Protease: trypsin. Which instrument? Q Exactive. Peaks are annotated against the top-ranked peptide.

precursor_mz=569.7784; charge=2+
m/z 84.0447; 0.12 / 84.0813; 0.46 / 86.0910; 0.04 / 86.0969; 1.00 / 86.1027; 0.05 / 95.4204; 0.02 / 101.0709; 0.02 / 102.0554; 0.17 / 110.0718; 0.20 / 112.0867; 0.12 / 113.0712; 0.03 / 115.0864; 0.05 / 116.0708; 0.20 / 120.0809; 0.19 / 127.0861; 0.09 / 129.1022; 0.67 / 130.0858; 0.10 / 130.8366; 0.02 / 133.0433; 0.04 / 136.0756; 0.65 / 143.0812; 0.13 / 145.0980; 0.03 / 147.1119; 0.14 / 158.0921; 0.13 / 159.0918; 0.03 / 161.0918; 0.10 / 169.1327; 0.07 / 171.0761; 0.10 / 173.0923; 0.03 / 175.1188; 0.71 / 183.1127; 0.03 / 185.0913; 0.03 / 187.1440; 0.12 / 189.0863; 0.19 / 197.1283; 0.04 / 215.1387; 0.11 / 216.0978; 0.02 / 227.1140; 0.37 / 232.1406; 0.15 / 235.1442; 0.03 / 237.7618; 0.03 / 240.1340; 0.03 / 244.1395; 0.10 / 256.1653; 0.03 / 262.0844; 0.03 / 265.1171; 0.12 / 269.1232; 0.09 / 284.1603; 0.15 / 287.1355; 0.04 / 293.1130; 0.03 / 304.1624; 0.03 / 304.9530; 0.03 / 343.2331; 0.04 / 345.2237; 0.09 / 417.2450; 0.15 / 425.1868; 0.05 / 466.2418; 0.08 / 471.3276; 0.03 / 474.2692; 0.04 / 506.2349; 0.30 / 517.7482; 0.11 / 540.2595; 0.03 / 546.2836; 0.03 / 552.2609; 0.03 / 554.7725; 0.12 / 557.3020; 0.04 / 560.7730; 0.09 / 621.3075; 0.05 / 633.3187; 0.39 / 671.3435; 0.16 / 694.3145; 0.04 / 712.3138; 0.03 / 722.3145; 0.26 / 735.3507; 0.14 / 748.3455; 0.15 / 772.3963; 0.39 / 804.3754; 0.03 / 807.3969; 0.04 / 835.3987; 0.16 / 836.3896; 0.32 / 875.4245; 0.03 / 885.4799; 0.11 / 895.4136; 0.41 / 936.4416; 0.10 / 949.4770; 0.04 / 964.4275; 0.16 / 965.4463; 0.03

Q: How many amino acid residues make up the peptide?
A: Its length is 9 residues.

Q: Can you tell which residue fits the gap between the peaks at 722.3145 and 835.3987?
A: A difference of 113.0842 is observed; it matches leucine or isoleucine (L/I), residue mass 113.0841.

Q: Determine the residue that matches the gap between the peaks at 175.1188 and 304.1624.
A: The gap is 129.0436, which matches glutamate (E), residue mass 129.0426.

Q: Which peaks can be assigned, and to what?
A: 175.1188 = y_1+, 304.1624 = y_2+, 417.2450 = y_3+, 546.2836 = y_4+, 633.3187 = y_5+, 748.3455 = y_6+, 895.4136 = y_7+, 244.1395 = b_2+, 506.2349 = b_4+, 722.3145 = b_6+, 835.3987 = b_7+, 964.4275 = b_8+, 158.0921 = y_1-NH3+, 287.1355 = y_2-NH3+, 517.7482 = y_8-NH3++, 227.1140 = b_2-NH3+, 694.3145 = a_6+, 807.3969 = a_7+, 936.4416 = a_8+, 560.7730 = precursor-H2O++, 84.0447 = imm. E-H2O, 86.0969 = imm. L/I, 102.0554 = imm. E, 112.0867 = imm. R-NH3, 120.0809 = imm. F

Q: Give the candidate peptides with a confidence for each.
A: SRFDSELER, almost certain